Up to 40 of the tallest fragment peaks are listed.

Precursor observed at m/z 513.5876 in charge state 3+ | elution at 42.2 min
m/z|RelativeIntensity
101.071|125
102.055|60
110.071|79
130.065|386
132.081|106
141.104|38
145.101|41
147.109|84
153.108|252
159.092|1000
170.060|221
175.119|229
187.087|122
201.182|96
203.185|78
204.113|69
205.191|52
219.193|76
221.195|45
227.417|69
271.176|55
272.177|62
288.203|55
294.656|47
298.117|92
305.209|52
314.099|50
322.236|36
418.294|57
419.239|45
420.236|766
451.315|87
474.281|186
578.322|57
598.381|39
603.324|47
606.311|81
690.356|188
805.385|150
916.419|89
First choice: [iTRAQ8plex]-DWQDSEWIR
Match confidence: confident, 99%
Alternatives: none found
Modified residues: an iTRAQ 8-plex tag on the N-terminus | Precursor mass error: -3.8 ppm | Explained intensity: 56% | Bonds covered: 8 of 8 | Species: Capra hircus | Order taken from the database: none
Fragment matches: immonium W at 159.092, b1 at 420.236, y1 at 175.119, y5 at 690.356, y3 at 474.281, y6 at 805.385, immonium Q at 101.071, y7-NH3 at 916.419, b2 at 606.311, immonium E at 102.055, a2 at 578.322, y2 at 288.203, y2-NH3 at 271.176, y4 at 603.324

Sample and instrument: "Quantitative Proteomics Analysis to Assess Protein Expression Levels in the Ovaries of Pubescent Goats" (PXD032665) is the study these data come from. The sample was taken from Capra hircus. Sample conditions: strain: Anhui white goat; material: ovary; itraq mix: prepubertal and pubertal ovaries. Proteins were subjected to digestion with trypsin. Data acquired on Q Exactive HF.